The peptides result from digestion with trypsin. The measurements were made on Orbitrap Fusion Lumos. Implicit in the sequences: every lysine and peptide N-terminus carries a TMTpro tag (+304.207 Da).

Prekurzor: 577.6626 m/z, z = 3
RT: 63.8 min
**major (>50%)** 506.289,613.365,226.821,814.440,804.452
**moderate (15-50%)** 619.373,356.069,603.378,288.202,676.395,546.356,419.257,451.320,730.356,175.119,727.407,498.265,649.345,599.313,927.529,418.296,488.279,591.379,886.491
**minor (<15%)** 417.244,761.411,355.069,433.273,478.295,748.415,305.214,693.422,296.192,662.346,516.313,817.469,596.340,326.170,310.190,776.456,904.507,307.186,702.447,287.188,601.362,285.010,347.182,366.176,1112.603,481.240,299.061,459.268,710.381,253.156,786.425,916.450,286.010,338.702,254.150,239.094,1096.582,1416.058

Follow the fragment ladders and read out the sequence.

At charge 3+, a precursor m/z of 577.6626 gives a neutral mass of 1729.966 Da.

y series from the C-terminal end, starting value H2O + H+ (19.018):
y1 175.119: +156.101 = R
y2 288.202: +113.083 = L/I
y3 417.244: +129.042 = a gap consistent with E
y4 516.313: +99.069 = V
y5 613.365: +97.052 = P
y6 727.407: +114.042 = N
y7 814.440: +87.033 = S
y8 927.529: +113.089 = L/I
y10 1112.603: +185.074 = a gap that could be A + N, or G + Q
Subtract the last y ion from the whole peptide (MH+): 618.37 = an open gap

b series, N-terminal end first, starting from the mass of a proton (1.007):
b1 419.257: +418.250 = N with the terminal +304.21
b2 506.289: +87.032 = S
b3 619.373: +113.084 = L/I
b4 676.395: +57.022 = G
b5 804.452: +128.057 = Q

Result: NSLGQLSNPV{129.042}LR, incomplete where a mass is shown. Each L may be isoleucine.

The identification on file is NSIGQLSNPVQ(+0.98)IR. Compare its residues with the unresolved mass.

129.042 = Q(+0.98) (calculated 129.043)
Peptide mass: 1729.965 Da (calculated).

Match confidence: near certain
Peaks accounted for: 506.289 [b2]; 613.365 [y5]; 814.440 [y7]; 804.452 [b5]; 619.373 [b3]; 288.202 [y2]; 676.395 [b4]; 419.257 [b1]; 175.119 [y1]; 727.407 [y6]; 927.529 [y8]; 488.279 [b2-H2O]; 591.379 [a3]; 417.244 [y3]; 478.295 [a2]; 305.214 [whole tag]; 516.313 [y4]; 596.340 [y5-NH3]; 326.170 [internal-PVQ(+0.98)]; 776.456 [a5]; 307.186 [y5^2+]; 601.362 [b3-H2O]; 1112.603 [y10]; 710.381 [y6-NH3]